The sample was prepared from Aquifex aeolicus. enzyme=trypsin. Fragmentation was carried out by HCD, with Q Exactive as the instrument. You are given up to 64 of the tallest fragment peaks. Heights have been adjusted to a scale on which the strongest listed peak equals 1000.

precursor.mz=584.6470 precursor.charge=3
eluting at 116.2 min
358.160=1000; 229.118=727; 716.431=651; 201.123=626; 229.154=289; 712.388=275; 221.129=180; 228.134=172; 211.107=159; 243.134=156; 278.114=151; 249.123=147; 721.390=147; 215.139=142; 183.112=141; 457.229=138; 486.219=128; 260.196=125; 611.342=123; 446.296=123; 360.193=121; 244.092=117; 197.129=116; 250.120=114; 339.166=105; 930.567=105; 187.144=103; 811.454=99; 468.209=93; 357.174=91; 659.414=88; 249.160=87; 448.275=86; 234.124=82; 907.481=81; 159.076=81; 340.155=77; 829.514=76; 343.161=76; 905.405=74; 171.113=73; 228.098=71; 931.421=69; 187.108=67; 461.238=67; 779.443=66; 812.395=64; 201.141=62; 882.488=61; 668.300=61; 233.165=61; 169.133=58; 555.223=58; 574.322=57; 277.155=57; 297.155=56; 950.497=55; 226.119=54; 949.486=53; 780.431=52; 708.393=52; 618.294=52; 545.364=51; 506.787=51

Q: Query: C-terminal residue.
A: It is lysine (K).

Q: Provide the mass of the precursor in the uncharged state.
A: Evaluating 3 × (m/z − 1.00728) gives 1750.919 Da.

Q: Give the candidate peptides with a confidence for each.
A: ASSLNYGETIGNVSVLK 0.90

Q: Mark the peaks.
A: 716.431: y7 | 215.139: y4-NH3++ | 260.196: y2 | 446.296: y4 | 930.567: y9 | 659.414: y6 | 159.076: b2 | 829.514: y8 | 905.405: b9-H2O | 228.098: b3-H2O | 618.294: b6-H2O | 545.364: y5
Likely interfering peptide: INYNYEAAVTYTSLK, 3+, precursor 583.96. Ions: 228.134: b2 | 448.275: y4 | 611.342: y5 | 668.300: b5 | 712.388: y6 | 811.454: y7 | 882.488: y8